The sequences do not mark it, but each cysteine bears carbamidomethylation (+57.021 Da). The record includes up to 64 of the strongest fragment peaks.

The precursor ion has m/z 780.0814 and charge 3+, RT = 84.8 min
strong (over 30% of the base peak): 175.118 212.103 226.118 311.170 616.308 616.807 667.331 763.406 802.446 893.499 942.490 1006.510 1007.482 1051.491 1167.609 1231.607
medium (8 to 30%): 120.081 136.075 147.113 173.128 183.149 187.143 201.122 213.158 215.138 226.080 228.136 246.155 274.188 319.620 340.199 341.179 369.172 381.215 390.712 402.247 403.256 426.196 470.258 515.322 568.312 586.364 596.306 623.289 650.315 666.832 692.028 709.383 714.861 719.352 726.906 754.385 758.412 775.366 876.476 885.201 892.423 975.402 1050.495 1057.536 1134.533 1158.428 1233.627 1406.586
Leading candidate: PNVDGLLAILTPQGM[Oxidation]TDALGVAR 99%
Mods: oxidation on M15; Share of listed intensity explained: 51%; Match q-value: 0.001; Neutral mass: 2337.222 Da; Cleavage: one end was not made by the enzyme; Order not shown by the fragments: P1-N2, G5-L6, A8-I9, P12-Q13, G14-M15, T16-D17, G20-V21
Fragment matches: 175.118: y1 | 212.103: b2 | 228.136: internal GVA | 246.155: y2 | 311.170: b3 | 402.247: y4 | 426.196: b4 | 515.322: y5 | 586.364: y6 | 596.306: b6 | 616.308: y12 2+ | 616.807: y12 2+ 13C | 666.832: y13 2+ | 667.331: y13 2+ 13C | 709.383: b7 | 714.861: y14-NH3 2+ | 763.406: b8-NH3 | 802.446: y8 | 876.476: b9-NH3 | 893.499: b9 | 1006.510: y10 | 1167.609: y12-CH4SO | 1231.607: y12

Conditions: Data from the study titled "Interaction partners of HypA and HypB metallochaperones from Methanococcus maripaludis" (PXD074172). Biological source: Methanococcus maripaludis. Experimental condition: material: Strep-Tactin affinity-purified protein complexes. Proteins were proteolysed with trypsin. For these measurements the instrument was Orbitrap Fusion Lumos.